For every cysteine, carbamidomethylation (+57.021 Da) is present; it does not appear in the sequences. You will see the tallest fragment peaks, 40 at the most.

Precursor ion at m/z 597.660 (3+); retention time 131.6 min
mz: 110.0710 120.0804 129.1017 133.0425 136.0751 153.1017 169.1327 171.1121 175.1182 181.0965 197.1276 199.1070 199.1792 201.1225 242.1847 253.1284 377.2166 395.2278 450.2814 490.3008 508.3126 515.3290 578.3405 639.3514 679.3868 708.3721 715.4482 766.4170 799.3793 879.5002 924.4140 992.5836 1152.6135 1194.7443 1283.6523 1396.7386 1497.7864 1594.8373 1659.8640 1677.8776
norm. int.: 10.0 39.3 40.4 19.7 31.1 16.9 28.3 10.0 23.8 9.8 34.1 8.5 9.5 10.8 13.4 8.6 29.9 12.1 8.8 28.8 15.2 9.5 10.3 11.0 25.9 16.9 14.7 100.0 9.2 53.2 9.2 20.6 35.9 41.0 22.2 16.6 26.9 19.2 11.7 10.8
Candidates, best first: {"[Delta:H(2)C(2)]-LGPTLMCLLSTQFKR": 0.85}
Backbone bonds with an ion: 12 of 14 | From protein: Peroxidasin homolog (PXDN, Q92626) | Location: 1228-1242 | Order not fixed by the main ion series: L1-G2, F13-K14
Peak assignments: y1 175.1182, y3 450.2814, y4 578.3405, y5 679.3868, y6 766.4170, y7 879.5002, y8 992.5836, y9 1152.6135, y10 1283.6523, y11 1396.7386, y12 1497.7864, y13 1594.8373, b2 197.1276, b4 395.2278, b5 508.3126, b6 639.3514, b7 799.3793, b4-H2O 377.2166, b5-H2O 490.3008, a2 169.1327, int. PT-CO 171.1121, int. PT-H2O 181.0965, int. PT 199.1070, int. LS 201.1225, Imm-F 120.0804, Imm-C(cam) 133.0425

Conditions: The biological source of the sample is Homo sapiens. Conditions of this sample: strain: LN308 glioblastoma cell line; material: conditioned medium (secretome); medium: serum-free DMEM; extract: ethanol-precipitated proteins, tryptic digest. The digesting enzyme was trypsin. Data acquired on Q Exactive.